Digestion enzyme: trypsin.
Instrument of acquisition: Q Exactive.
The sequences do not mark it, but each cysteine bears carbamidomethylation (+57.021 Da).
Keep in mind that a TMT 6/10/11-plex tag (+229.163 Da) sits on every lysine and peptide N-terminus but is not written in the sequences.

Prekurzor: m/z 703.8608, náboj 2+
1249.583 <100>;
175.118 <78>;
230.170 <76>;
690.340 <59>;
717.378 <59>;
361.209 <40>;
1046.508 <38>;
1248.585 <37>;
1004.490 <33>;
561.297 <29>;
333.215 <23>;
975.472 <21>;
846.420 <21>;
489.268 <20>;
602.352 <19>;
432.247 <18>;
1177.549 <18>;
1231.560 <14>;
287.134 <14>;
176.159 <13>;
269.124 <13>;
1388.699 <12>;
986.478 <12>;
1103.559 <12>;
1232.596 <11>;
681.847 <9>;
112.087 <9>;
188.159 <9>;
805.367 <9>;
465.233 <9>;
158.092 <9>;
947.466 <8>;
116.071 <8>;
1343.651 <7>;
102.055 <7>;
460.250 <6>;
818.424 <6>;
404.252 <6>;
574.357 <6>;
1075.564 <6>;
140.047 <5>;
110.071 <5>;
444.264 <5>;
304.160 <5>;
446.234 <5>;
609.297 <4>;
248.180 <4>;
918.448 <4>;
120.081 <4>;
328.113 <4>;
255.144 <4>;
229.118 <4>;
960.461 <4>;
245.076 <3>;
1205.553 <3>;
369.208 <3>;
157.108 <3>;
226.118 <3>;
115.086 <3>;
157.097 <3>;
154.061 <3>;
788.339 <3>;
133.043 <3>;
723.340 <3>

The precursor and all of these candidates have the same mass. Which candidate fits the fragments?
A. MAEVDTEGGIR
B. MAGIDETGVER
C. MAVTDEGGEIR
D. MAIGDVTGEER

The answer is B, MAGIDETGVER.

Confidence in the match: 99%
Peaks accounted for: 102.06 [immonium E]; 112.09 [immonium R-NH3]; 157.10 [internal GV]; 157.11 [y1-H2O]; 158.09 [y1-NH3]; 175.12 [y1]; 229.12 [internal ID]; 230.17 [whole tag]; 245.08 [internal DE]; 287.13 [y2-NH3]; 304.16 [y2]; 333.22 [a1]; 361.21 [b1]; 404.25 [a2]; 432.25 [b2]; 460.25 [y4]; 489.27 [b3]; 561.30 [y5]; 574.36 [a4]; 602.35 [b4]; 690.34 [y6]; 717.38 [b5]; 788.34 [y7-NH3]; 805.37 [y7]; 818.42 [a6]; 846.42 [b6]; 918.45 [y8]; 947.47 [b7]; 975.47 [y9]; 986.48 [b8-H2O]; 1004.49 [b8]; 1046.51 [y10]; 1075.56 [a9]; 1103.56 [b9]; 1232.60 [b10]